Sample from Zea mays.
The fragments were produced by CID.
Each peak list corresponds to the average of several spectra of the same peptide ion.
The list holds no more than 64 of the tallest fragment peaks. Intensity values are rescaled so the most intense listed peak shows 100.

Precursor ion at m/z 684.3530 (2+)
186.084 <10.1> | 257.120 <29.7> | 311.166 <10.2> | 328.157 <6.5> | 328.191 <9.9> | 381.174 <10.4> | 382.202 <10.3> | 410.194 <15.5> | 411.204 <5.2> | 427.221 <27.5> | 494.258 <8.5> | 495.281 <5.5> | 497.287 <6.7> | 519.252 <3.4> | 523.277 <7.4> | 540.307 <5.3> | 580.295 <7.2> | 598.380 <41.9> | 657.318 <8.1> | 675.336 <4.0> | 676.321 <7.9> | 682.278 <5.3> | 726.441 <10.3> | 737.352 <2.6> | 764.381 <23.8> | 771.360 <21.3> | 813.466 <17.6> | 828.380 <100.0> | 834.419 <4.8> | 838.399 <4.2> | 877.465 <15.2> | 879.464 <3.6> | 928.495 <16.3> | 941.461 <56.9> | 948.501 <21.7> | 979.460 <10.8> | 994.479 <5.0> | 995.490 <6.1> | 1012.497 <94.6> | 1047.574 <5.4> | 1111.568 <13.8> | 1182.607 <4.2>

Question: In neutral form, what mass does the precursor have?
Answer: From (m/z − 1.00728) × 2 we get 1366.691 Da.

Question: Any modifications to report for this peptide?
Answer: Yes. Reportable: oxidation on M11.

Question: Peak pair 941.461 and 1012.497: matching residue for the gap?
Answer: Measured gap 71.036 versus residue mass 71.037: a match to alanine (A).

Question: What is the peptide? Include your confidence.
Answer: ANAVAIGNYLM(ox)SK - confident, 99%

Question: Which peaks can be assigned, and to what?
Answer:
381.17,y3
494.26,y4
657.32,y5
771.36,y6
828.38,y7
941.46,y8
1012.50,y9
1111.57,y10
1182.61,y11
186.08,b2
257.12,b3
427.22,b5
540.31,b6
764.38,y7-CH4SO
877.47,y8-CH4SO
948.50,y9-CH4SO
994.48,y9-H2O
1047.57,y10-CH4SO
410.19,b5-NH3
523.28,b6-NH3
580.30,b7-NH3
675.34,precursor-H2O^2+
411.20,b5-NH3 isotope
995.49,y9-H2O isotope

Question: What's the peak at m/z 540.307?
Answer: Peak at m/z 540.307, assigned b6: the first 6 residues (ANAVAI), charge 1+.

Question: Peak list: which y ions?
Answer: y3, y4, y5, y6, y7, y8, y9, y10 and y11.